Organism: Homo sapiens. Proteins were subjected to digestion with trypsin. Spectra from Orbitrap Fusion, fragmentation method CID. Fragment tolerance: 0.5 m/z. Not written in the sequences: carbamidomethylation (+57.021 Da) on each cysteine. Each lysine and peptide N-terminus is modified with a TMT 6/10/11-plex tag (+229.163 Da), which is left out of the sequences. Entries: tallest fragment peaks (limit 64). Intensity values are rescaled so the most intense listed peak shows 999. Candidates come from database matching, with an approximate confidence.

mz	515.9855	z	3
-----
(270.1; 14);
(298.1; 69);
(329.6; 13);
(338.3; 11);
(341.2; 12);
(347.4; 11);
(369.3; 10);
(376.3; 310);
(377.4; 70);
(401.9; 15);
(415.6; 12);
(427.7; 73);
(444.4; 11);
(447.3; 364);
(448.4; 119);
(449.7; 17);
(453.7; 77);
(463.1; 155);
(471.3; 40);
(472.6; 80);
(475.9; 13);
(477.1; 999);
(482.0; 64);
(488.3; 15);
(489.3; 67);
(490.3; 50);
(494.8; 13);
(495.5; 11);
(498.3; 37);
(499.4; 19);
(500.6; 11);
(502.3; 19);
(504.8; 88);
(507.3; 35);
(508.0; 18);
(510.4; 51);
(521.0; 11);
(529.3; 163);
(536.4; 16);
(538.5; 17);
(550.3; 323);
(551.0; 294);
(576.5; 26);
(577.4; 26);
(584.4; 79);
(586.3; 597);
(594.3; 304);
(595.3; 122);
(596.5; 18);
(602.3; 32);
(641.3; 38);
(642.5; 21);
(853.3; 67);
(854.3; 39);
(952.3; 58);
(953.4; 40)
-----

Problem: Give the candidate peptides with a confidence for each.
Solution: AAVIGPDVFAK
Reliability: almost certain
Also possible: none found

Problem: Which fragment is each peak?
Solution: 376.3 y1; 447.3 y2; 594.3 y3; 482.0 y7^2+; 471.3 b3; 584.4 b4; 641.3 b5; 477.1 b8^2+; 550.3 b9^2+; 586.3 b10^2+; 472.6 y7-18^2+; 529.3 y8-18^2+; 377.4 y1 iso1; 448.4 y2 iso1; 595.3 y3 iso1; 642.5 b5 iso1

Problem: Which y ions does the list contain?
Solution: y1, y2, y3 and y7.

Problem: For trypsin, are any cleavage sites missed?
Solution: No missed sites.

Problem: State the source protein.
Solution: Epiplakin (EPPK1, P58107), residues 670 to 680.

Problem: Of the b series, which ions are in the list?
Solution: b3, b4, b5, b8, b9 and b10.